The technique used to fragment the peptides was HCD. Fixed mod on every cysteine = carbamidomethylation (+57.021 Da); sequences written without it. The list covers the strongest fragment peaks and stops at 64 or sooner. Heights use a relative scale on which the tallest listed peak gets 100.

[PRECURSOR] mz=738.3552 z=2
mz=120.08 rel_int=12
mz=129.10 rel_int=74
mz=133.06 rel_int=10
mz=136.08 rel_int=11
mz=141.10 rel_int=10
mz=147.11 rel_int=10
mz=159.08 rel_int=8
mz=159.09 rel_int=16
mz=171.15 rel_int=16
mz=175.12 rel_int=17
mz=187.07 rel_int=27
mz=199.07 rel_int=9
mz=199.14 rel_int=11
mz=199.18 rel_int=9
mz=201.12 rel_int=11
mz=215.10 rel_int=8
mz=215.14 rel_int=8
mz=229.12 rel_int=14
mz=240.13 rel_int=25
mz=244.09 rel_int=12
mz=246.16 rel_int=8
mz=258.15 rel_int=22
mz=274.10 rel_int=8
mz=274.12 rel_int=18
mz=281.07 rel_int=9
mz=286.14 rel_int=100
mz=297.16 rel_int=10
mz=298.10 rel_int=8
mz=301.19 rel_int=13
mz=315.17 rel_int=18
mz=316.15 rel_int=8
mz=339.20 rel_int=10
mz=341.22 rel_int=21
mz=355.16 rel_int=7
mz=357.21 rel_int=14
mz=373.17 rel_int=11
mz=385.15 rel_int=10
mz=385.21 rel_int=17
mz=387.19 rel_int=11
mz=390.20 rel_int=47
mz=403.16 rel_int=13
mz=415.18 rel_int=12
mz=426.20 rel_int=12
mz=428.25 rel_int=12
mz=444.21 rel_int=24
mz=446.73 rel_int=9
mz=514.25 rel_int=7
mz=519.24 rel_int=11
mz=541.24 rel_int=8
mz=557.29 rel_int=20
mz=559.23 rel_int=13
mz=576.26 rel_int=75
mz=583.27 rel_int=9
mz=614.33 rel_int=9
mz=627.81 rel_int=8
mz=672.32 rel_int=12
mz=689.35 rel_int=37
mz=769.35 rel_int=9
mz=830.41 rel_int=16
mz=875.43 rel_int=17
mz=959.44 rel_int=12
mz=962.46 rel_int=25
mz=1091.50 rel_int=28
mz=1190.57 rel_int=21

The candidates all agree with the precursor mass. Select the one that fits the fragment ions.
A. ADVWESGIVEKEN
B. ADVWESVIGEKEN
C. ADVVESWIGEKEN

Option: C; peptide: ADVVESWIGEKEN. Count of matched b and y ions: 7 for A, 9 for B and 13 for C.

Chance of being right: 99%
Annotation: y1 = 133.06 | y3 = 390.20 | y4 = 519.24 | y5 = 576.26 | y6 = 689.35 | y7 = 875.43 | y8 = 962.46 | y9 = 1091.50 | y10 = 1190.57 | b2 = 187.07 | b3 = 286.14 | b4 = 385.21 | b5 = 514.25 | y2-H2O = 244.09 | y3-NH3 = 373.17 | y5-NH3 = 559.23 | b6-H2O = 583.27 | b7-H2O = 769.35 | a2 = 159.08 | a3 = 258.15 | a4 = 357.21 | int(VV-CO) = 171.15 | int(VV) = 199.14 | int(VE-CO) = 201.12 | int(DV) = 215.10 | int(VE) = 229.12 | int(SW) = 274.12 | int(GEK-H2O) = 297.16 | int(GEK) = 315.17 | int(VES) = 316.15 | int(ESW-H2O) = 385.15 | int(EKE) = 387.19 | int(ESW) = 403.16 | int(IGEK) = 428.25 | int(GEKE) = 444.21 | W immonium = 159.09